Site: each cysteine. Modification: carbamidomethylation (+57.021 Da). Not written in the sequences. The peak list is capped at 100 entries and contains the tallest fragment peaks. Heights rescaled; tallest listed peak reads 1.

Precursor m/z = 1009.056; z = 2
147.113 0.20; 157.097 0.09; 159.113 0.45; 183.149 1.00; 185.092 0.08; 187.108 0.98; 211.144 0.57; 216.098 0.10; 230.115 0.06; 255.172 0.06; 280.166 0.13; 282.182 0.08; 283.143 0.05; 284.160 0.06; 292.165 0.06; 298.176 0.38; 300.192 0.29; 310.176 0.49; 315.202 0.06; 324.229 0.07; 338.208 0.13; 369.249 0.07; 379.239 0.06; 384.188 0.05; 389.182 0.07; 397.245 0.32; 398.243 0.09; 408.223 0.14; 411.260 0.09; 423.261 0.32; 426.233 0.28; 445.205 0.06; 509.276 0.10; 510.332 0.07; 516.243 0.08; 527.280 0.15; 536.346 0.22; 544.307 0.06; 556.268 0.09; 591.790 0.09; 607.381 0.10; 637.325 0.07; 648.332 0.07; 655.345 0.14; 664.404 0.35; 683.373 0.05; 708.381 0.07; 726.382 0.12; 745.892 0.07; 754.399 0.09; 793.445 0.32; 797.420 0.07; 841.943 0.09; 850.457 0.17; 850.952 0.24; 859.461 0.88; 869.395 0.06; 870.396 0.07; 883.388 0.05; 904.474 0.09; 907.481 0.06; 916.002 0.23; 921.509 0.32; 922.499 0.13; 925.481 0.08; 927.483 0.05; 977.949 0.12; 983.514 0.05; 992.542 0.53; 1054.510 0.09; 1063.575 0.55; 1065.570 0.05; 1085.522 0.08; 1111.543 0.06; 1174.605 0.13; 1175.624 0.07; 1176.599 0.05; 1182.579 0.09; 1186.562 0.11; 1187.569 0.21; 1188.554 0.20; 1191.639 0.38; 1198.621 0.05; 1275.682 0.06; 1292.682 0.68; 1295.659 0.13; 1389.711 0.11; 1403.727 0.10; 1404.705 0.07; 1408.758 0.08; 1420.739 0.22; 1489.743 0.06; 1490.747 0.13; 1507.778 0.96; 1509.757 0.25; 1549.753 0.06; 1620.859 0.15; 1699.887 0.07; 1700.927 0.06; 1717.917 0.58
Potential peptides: {"SVLPISQTQAAQEGALLYK": "90%"}
Mods: none | Chemical formula: C90H149N23O29 | Calculated mass: 2016.0892 Da | Cleavages seen: 17 of 18 | From protein: Protein 4.2 (Epb42, P49222)
Ion assignments:
* 147.113 = y1
* 310.176 = y2
* 423.261 = y3
* 536.346 = y4
* 607.381 = y5
* 664.404 = y6
* 793.445 = y7
* 921.509 = y8
* 992.542 = y9
* 1063.575 = y10
* 1191.639 = y11
* 1292.682 = y12
* 1420.739 = y13
* 1507.778 = y14
* 754.399 = y14++
* 1620.859 = y15
* 1717.917 = y16
* 859.461 = y16++
* 916.002 = y17++
* 187.108 = b2
* 300.192 = b3
* 397.245 = b4
* 510.332 = b5
* 292.165 = y2-H2O
* 904.474 = y8-NH3
* 1174.605 = y11-NH3
* 1403.727 = y13-NH3
* 1490.747 = y14-NH3
* 850.457 = y16-H2O++
* 850.952 = y16-NH3++
* 907.481 = y17-NH3++
* 282.182 = b3-H2O
* 159.113 = a2
* 369.249 = a4
* 183.149 = internal LP-CO
* 211.144 = internal LP
* 216.098 = internal SQ
* 230.115 = internal QT
* 280.166 = internal PIS-H2O
* 298.176 = internal PIS
* 324.229 = internal LPI
* 411.260 = internal LPIS
* 426.233 = internal PISQ
* 445.205 = internal SQTQ
* 527.280 = internal PISQT
* 655.345 = internal PISQTQ

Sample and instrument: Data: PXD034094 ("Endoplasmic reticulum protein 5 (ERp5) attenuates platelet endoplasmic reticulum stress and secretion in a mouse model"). Organism(s): Mus musculus. Sample conditions: genotype: wild type; material: platelet releasate; treatment: thrombin 0.5 U/ml; time: 5 min; sex: male. Proteolysis: trypsin. The measurements used Q Exactive HF as the mass spectrometer and HCD for fragmentation.